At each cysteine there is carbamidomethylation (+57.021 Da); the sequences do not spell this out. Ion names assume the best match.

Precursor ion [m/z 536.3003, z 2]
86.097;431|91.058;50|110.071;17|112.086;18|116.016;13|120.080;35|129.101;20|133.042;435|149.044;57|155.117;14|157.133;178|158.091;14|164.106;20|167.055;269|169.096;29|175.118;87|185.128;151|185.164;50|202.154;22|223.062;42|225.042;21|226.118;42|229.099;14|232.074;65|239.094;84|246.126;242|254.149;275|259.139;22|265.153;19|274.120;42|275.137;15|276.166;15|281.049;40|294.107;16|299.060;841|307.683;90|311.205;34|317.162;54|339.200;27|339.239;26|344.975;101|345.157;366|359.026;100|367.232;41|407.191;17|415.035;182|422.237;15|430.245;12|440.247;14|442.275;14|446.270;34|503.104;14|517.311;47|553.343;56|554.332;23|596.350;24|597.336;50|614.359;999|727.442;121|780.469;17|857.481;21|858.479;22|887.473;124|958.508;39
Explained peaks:
Imm-L/I 86.097
Imm-R-NH3 112.086
Imm-C(cam) 133.042
a2 157.133
y1-NH3 158.091
int. PA 169.096
y1 175.118
b2 185.128
int. PAG 226.118
int. AC 232.074
int. CI-CO 246.126
y2-NH3 259.139
int. CI 274.120
y2 276.166
y6++ 307.683
a3 317.162
int. IPAG 339.200
b3 345.157
int. PAGLT 440.247
y4 446.270
y5 517.311
y6-H2O 596.350
y6-NH3 597.336
y6 614.359
y7 727.442
y8 887.473
y9 958.508
Putative IDs: {"LACIPAGLTR": 0.99}
Modifications: only the fixed ones
Molecular formula: C46H82N14O13S
Error: -4.3 ppm
Bond coverage: 8 of 9
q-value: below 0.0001
Organism: Nitrospira moscoviensis
Neutral mass: 1070.586 Da

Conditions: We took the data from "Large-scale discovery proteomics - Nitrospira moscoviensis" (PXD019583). Biological source: Nitrospira moscoviensis. Conditions of this sample: run type: fraction series; strain: M-1; genome: NZ_CP011801.1; material: cells; medium: NOB mineral salts medium with nitrite; setting: membrane bioreactor, steady state; extract: soluble protein fraction, high pH reversed-phase fractionated; fraction: high pH fraction 6. The proteins had been digested by trypsin. The instrument was Q Exactive.